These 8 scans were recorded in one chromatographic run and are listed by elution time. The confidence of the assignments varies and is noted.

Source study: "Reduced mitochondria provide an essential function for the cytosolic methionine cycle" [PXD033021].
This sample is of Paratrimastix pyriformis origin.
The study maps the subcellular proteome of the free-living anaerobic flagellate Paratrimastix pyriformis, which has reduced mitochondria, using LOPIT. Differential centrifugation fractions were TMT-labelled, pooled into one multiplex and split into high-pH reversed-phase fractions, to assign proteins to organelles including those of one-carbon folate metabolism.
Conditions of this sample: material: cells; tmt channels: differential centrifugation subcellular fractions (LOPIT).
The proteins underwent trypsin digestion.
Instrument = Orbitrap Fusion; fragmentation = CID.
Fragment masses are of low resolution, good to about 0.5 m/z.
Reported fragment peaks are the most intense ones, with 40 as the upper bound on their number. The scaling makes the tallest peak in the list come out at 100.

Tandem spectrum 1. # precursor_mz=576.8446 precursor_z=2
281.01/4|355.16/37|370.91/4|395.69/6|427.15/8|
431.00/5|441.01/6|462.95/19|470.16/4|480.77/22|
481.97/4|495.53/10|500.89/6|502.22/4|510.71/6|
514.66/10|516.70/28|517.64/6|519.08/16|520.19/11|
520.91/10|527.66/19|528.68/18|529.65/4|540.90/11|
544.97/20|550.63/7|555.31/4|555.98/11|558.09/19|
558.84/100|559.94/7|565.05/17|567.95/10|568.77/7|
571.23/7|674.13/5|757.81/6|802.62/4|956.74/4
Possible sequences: no confident match

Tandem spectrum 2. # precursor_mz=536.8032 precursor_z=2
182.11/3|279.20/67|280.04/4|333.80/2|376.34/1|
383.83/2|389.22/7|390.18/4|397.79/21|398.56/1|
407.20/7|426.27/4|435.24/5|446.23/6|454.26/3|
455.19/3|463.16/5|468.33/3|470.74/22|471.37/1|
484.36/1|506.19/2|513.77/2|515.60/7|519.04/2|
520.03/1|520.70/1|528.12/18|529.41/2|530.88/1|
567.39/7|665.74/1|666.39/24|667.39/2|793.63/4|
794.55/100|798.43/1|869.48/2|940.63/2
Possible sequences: none found

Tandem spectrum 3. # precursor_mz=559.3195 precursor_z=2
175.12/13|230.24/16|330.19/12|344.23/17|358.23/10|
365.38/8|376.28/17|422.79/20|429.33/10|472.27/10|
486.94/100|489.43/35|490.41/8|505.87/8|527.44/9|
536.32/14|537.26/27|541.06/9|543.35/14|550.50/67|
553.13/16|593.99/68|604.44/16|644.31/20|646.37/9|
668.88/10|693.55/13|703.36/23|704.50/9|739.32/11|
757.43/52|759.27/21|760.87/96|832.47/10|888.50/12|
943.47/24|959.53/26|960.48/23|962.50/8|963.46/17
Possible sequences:
1) [TMT6plex]-QNATLWR 90%
Identified fragments: [(175.12, "y1"), (330.19, "a1"), (344.23, "y2-NH3"), (358.23, "b1"), (472.27, "b2"), (543.35, "b3"), (550.50, "precursor-H2O++"), (644.31, "b4"), (646.37, "y5"), (757.43, "b5"), (943.47, "b6")]

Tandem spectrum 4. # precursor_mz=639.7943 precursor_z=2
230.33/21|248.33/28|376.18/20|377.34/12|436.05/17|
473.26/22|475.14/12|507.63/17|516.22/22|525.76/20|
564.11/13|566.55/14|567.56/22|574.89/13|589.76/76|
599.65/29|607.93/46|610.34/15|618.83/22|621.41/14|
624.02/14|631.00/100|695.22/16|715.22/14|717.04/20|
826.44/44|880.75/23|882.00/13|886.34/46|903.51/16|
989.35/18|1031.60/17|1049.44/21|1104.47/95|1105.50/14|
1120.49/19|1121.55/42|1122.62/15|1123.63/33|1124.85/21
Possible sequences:
1) [TMT6plex]-YGNMMYDR 90%
Identified fragments: [(564.11, "b3"), (631.00, "precursor-H2O++"), (695.22, "b4"), (715.22, "y5"), (826.44, "b5"), (886.34, "y7"), (989.35, "b6"), (1104.47, "b7"), (1105.50, "b7 isotope")]

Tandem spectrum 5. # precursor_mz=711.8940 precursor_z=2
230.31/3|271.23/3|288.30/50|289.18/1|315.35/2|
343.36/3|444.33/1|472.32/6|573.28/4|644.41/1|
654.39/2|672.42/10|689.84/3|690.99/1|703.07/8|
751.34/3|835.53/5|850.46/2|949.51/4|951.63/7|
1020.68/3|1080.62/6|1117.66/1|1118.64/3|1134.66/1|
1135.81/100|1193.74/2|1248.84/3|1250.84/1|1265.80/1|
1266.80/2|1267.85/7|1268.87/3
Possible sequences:
1) [TMT6plex]-LTEAFQESLR 60%
2) [TMT6plex]-INYATWRNR 10%
The fragments do not clearly separate these candidates.
Identified fragments for the first candidate: [(271.23, "y2-NH3"), (288.30, "y2"), (315.35, "a1"), (343.36, "b1"), (573.28, "b3"), (703.07, "precursor-H2O++"), (1020.68, "a7"), (1080.62, "y9"), (1117.66, "b8-H2O"), (1118.64, "b8-NH3"), (1135.81, "b8"), (1248.84, "b9")]

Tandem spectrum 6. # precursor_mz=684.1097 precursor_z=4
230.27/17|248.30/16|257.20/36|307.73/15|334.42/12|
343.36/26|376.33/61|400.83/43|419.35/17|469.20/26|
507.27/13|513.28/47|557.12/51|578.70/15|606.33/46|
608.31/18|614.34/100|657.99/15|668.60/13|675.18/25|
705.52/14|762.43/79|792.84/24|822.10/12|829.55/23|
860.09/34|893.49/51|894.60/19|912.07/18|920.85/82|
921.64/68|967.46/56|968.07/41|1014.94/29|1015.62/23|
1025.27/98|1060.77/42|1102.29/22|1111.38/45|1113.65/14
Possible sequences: no confident match

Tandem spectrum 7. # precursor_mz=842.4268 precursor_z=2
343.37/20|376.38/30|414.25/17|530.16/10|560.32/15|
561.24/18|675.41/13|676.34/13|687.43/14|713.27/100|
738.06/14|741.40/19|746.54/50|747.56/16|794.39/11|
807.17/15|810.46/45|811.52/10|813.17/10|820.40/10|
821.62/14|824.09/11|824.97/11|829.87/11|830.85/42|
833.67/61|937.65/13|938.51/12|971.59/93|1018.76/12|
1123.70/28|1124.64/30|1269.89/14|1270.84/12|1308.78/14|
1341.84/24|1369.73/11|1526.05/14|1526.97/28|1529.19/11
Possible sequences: no reliable match

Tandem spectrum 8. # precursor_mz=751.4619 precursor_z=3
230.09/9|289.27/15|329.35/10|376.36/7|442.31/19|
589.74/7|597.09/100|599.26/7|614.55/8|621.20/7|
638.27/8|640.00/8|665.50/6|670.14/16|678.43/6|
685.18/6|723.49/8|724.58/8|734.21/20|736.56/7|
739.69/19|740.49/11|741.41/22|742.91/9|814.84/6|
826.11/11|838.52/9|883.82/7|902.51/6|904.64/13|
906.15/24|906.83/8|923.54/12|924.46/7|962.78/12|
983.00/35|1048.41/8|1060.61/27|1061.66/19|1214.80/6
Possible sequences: no reliable match